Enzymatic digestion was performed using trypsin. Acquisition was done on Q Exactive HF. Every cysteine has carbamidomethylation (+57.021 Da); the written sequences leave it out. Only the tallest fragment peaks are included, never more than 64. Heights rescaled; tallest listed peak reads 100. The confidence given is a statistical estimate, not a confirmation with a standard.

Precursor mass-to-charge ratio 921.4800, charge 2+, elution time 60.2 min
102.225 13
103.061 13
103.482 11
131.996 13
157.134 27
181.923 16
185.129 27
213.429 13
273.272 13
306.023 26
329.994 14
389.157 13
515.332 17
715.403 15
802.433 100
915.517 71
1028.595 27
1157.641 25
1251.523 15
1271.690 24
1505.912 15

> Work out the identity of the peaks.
{"515.332": "y5", "715.403": "y7 +AE", "802.433": "y8 +S", "915.517": "y9 +L", "1028.595": "y10 +L", "1157.641": "y11 +E", "1271.690": "y12 +N", "185.129": "b2 +AL", "157.134": "a2"}

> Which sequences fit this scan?
ALEEQNELLSAELGGLR [very strong]

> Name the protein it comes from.
Nestin (NES, P48681), residues 28 to 44.